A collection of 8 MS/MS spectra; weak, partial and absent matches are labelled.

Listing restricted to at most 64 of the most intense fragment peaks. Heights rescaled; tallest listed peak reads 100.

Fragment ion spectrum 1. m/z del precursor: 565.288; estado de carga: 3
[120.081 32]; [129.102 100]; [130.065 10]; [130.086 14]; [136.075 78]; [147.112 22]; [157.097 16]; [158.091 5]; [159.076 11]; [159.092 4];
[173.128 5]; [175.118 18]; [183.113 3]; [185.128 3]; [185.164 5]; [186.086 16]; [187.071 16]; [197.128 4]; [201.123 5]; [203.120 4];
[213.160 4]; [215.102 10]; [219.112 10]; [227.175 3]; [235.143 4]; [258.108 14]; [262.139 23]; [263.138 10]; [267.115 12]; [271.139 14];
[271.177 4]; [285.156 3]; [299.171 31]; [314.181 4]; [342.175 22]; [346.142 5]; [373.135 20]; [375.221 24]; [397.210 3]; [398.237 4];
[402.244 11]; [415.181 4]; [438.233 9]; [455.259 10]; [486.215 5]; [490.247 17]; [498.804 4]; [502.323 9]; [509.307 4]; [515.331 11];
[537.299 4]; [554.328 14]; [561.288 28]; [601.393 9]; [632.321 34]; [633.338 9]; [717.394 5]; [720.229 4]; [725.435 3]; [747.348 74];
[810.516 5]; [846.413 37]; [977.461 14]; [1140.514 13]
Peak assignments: y1 +K 147.112; y2 +D 262.139; y3 +L 375.221; y4 +D 490.247; y5 +A 561.288; y6 +A 632.321; y7 +D 747.348; y8 +V 846.413; y9 +M 977.461; y10 +Y 1140.514; b2 +GV 157.097; b3 +N 271.139; b4 +A 342.175; b5 +I 455.259; b6 +V 554.328; b7 +Y 717.394; y1-NH3 130.086; b5-NH3 438.233; b6-NH3 537.299; a2 129.102; a4 314.181; int. NA-CO 158.091; int. DA-CO 159.076; int. AI 185.128; int. IV-CO 185.164; int. NA 186.086; int. DA 187.071; int. IV 213.160; int. VD 215.102; int. VY-CO 235.143; int. DAA 258.108; int. VY 263.138; int. VNA 285.156; int. NAI 299.171; int. MVD 346.142; int. DAAD 373.135; int. VNAI 398.237; int. ADLD 415.181; imm(Y) 136.075
Possible sequences:
  GVNAIVYMVDAADLDK [confident]
PTMs: none | From protein: AAEL007209-PA (AaeL_AAEL007209, A0A1S4FFZ0) | Protein's organism: Aedes aegypti | Neutral mass: 1692.842 Da

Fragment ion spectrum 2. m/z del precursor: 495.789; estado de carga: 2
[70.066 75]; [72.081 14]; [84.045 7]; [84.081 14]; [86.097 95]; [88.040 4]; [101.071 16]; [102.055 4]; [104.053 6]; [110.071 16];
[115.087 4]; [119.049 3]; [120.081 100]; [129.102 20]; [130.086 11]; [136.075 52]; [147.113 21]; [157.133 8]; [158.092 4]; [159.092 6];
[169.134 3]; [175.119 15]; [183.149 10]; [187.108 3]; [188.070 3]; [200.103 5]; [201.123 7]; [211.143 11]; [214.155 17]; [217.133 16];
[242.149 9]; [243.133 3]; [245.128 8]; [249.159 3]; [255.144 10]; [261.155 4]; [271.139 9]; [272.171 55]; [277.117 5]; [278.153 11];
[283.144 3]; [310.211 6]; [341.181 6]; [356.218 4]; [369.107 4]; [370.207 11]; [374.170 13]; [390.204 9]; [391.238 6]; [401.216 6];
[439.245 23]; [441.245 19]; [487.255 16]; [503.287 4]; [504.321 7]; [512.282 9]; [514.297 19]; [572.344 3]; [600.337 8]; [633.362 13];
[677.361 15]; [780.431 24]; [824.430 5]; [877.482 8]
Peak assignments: y1 +K 147.113; y2 +M 278.153; y3 +L 391.238; y4 +L 504.321; y5 +E 633.362; y6 +F 780.431; y7 +P 877.482; y7++ 439.245; b2 +LP 211.143; b4 +FE 487.255; b5 +L 600.337; y1-H2O 129.102; y1-NH3 130.086; a2 183.149; a5 572.344; int. PF-CO 217.133; int. EL 243.133; int. PF 245.128; int. FE 277.117; int. ELL 356.218; int. PFE 374.170; int. FEL 390.204; int. FELL 503.287; imm(P) 70.066; imm(E-H2O) 84.045; imm(K-NH3) 84.081; imm(L/I) 86.097; imm(E) 102.055; imm(M) 104.053; imm(F) 120.081
Possible sequences:
  LPFELLMK [confident]
PTMs: none | Neutral mass: 989.563 Da

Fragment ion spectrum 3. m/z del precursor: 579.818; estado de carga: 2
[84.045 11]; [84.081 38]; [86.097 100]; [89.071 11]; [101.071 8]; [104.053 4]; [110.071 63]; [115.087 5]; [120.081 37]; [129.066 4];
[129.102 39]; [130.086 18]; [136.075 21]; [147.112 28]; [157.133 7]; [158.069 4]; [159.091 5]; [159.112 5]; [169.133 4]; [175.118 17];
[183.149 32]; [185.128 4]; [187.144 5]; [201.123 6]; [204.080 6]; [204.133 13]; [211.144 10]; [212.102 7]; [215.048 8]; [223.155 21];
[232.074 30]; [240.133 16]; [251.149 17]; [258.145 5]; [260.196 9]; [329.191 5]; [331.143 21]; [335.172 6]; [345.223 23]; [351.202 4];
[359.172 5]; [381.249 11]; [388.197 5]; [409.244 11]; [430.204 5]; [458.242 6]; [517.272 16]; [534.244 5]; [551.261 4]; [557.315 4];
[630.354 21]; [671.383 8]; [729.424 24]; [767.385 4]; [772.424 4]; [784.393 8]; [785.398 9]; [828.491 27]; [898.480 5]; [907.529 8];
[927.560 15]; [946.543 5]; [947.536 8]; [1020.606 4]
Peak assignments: y1 +R 175.118; y3 +IG 345.223; y5 +GD 517.272; y6 +L 630.354; y7 +V 729.424; y8 +V 828.491; y9 +V 927.560; b2 +AC[+57.0215] 232.074; b3 +V 331.143; a2 204.080; int. C[+57.0215]VV 359.172; int. C[+57.0215]VVV 458.242; imm(L/I) 86.097
Possible sequences:
  AC[+57.0215]VVVLGDIGR [confident]
PTMs: carbamidomethylation on C2 | From protein: AAEL000451-PA (AaeL_AAEL000451, A0A1S4EVV5) | Protein's organism: Aedes aegypti | Neutral mass: 1157.621 Da

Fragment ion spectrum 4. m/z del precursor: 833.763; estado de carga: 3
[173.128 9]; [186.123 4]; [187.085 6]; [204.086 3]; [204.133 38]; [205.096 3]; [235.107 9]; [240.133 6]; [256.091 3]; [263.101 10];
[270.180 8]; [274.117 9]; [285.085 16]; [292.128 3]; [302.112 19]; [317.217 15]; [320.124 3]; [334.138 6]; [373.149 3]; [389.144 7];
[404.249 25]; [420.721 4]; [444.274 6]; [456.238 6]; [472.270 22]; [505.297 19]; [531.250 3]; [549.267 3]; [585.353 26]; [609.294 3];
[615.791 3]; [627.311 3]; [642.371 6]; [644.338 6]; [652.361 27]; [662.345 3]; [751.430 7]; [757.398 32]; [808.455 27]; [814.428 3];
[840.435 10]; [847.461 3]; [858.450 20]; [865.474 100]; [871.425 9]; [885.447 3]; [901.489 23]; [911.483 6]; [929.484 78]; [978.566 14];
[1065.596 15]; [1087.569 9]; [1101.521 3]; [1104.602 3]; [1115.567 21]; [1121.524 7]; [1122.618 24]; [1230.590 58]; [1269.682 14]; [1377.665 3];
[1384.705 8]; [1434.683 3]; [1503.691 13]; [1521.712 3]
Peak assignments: y2 +GK 204.133; y3 +I 317.217; y4 +S 404.249; y5 +T 505.297; y6 +F 652.361; y7 +V 751.430; y8 +G 808.455; y9 +G 865.474; y10 +L 978.566; y11 +S 1065.596; y12 +G 1122.618; y13 +F 1269.682; y14 +D 1384.705; b4 472.270; b5 +L 585.353; b6 +G 642.371; b7 +D 757.398; b8 +T 858.450; b9 +A 929.484; b10 +W 1115.567; b11 +D 1230.590; b11++ 615.791; b12 +F 1377.665; b13 +G 1434.683; b14 +S 1521.712; y2-H2O 186.123; y9-H2O 847.461; y12-H2O 1104.602; b8-H2O 840.435; b8-H2O++ 420.721; b9-H2O 911.483; b9-H2O++ 456.238; b14-H2O 1503.691; a4 444.274; a9 901.489; a10 1087.569; int. FG 205.096; int. DF-CO 235.107; int. DF 263.101; int. WD-CO 274.117; int. FGS 292.128; int. WD 302.112; int. DFG 320.124; int. AWD 373.149
Possible sequences:
  RMAILGDTAWDFGSLGGVFTSIGK [unlikely]
  RMAILGDTAWDFGSLGGVFTSLGK [unlikely]
  RMAILGDTAWDFGSIGGVFTSIGK [unlikely]
Neutral mass: 2498.267 Da

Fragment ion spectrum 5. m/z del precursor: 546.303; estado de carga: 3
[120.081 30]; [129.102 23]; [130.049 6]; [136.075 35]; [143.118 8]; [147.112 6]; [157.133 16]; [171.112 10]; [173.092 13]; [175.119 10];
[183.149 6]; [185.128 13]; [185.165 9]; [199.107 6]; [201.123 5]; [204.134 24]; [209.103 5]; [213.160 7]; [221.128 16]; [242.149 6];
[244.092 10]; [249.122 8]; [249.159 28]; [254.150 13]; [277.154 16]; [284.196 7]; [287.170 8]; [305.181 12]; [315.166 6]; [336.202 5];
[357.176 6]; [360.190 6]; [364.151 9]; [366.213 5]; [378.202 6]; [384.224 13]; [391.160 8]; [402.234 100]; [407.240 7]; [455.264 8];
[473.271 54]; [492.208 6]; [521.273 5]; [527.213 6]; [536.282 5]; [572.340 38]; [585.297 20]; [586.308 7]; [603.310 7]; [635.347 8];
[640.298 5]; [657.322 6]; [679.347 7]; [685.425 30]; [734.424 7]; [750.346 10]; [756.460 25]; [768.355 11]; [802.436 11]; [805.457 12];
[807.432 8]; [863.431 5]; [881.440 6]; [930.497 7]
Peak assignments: y1 +K 147.112; y2 +G 204.134; y3 +T 305.181; y4 +P 402.234; y5 +A 473.271; y6 +V 572.340; y7 +L 685.425; y8 +A 756.460; b2 +IY 277.154; b3 +T 378.202; b5 +FD 640.298; b6 +Q 768.355; b7 +L 881.440; y1-H2O 129.102; y3-H2O 287.170; y4-H2O 384.224; y5-H2O 455.264; b3-H2O 360.190; b6-H2O 750.346; b7-H2O 863.431; a2 249.159; int. VA-CO 143.118; int. LA-CO 157.133; int. VA 171.112; int. LA 185.128; int. LV-CO 185.165; int. PT 199.107; int. LV 213.160; int. TF-CO 221.128; int. QL 242.149; int. DQ 244.092; int. TF 249.122; int. ALV 284.196; int. DQL 357.176; int. TFD 364.151; int. FDQ 391.160; int. TFDQ 492.208; int. YTFD 527.213; imm(F) 120.081; imm(Y) 136.075
Possible sequences:
  IYTFDQLALVAPTGK [confident]
PTMs: none | From protein: Large ribosomal subunit protein eL18 (RpL18, Q1HR62) | Protein's organism: Aedes aegypti | Neutral mass: 1635.887 Da

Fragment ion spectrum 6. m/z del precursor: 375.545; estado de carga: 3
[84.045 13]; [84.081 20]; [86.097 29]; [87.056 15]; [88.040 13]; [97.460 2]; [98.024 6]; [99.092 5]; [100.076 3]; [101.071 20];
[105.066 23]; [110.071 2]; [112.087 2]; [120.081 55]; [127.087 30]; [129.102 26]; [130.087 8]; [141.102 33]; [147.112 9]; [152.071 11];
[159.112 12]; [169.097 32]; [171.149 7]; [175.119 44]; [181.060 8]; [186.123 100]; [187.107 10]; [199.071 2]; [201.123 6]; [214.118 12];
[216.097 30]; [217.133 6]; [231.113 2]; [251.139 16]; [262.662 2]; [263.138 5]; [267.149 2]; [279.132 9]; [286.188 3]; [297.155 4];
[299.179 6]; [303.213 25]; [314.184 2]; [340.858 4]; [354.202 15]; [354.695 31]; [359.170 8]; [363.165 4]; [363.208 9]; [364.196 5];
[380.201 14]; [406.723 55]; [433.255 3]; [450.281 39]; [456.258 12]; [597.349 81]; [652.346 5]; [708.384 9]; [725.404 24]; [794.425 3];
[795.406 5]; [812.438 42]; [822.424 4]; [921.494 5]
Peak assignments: y1 +R 175.119; y2 +K 303.213; y3 +F 450.281; y4 +F 597.349; y4++ 299.179; y5 +Q 725.404; y5++ 363.208; y6 +S 812.438; y6++ 406.723; y7++ +V 456.258; b2 +NV 214.118; y2-NH3 286.188; y3-NH3 433.255; y3-NH3++ 217.133; y5-NH3 708.384; y5-NH3++ 354.695; y6-H2O 794.425; y6-NH3 795.406; a1 87.056; a2 186.123; int. VS-CO 159.112; int. VS-H2O 169.097; int. VS 187.107; int. SQ 216.097; int. SQF 363.165; imm(Q-NH3) 84.045; imm(K-NH3) 84.081; imm(Q) 101.071; imm(R-NH3) 112.087; imm(F) 120.081
Possible sequences:
  NVVSQFFKR [confident]
PTMs: none | From protein: Protein RER1 (AaeL_AAEL010361, Q16T78) | Protein's organism: Aedes aegypti | Neutral mass: 1123.613 Da

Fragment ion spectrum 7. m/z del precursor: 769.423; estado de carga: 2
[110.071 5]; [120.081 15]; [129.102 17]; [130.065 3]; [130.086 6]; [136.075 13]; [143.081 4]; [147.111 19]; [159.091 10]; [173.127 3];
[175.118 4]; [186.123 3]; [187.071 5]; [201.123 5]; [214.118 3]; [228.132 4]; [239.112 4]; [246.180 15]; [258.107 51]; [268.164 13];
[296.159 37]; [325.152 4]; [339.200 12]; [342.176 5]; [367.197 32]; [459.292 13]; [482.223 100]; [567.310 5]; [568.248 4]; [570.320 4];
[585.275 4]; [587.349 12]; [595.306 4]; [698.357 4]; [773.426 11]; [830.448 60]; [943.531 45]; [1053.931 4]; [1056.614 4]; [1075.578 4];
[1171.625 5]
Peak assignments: y1 +K 147.111; y2 +V 246.180; y4 +NV 459.292; y5 +Q 587.349; y6 +W 773.426; y7 +G 830.448; y8 +L 943.531; y9 +I 1056.614; b3 +[-17.0265]-QLA 296.159; b4 +A 367.197; b5 +D 482.223; b6 +I 595.306; y1-H2O 129.102; y1-NH3 130.086; y5-NH3 570.320; a3 268.164; a4 339.200; a6 567.310; int. AA 143.081; int. NV-CO 186.123; int. AD 187.071; int. NV 214.118; int. AAD 258.107; int. QNV 342.176; imm(W) 159.091
Possible sequences:
  [-17.0265]-QLAADILGWQNVVK [confident]
PTMs: cyclisation to pyroglutamate on the N-terminus | Neutral mass: 1536.831 Da

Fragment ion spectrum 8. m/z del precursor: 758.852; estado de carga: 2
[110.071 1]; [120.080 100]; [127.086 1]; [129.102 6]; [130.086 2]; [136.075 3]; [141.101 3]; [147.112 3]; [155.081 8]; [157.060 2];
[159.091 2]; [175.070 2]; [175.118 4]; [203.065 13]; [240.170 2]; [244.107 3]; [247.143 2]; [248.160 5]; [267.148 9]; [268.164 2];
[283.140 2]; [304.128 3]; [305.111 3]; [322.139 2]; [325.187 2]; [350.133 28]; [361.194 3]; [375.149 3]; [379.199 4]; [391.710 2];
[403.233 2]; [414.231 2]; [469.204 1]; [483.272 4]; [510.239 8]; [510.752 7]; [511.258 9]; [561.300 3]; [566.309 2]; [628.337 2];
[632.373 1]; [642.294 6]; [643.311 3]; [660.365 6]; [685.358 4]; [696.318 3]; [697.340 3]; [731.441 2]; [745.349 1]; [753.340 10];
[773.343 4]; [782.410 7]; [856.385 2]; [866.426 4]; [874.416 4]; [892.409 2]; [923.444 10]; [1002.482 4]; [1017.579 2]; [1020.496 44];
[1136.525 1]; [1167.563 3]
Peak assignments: y1 +K 147.112; y2 +T 248.160; y3 +M 379.199; y4 +M 510.239; y5 +W 696.318; y6 +G 753.340; y7 +L 866.426; y8 +G 923.444; y9 +P 1020.496; y9++ 510.752; y10 +F 1167.563; b2 +SD 203.065; b3 +F 350.133; y1-H2O 129.102; y1-NH3 130.086; y9-H2O 1002.482; a2 175.070; a3 322.139; int. PG-CO 127.086; int. PG 155.081; int. GW 244.107; int. PGL 268.164; int. PGLG 325.187; int. GWM 375.149; imm(F) 120.080; imm(W) 159.091
Possible sequences:
  SDFFPGLGWMMTK [confident]
PTMs: none | Neutral mass: 1515.689 Da

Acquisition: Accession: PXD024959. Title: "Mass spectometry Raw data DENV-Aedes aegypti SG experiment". Organisms in this study: Aedes aegypti and Dengue virus. DENV2 virions grown in C6/36 cells, sucrose-gradient purified, incubated 1 h at 30 °C with or without salivary gland extract, re-purified, heat inactivated, precipitated, trypsin digested; LC-MS/MS on Orbitrap; Mascot/Scaffold search. The digest was prepared with trypsin.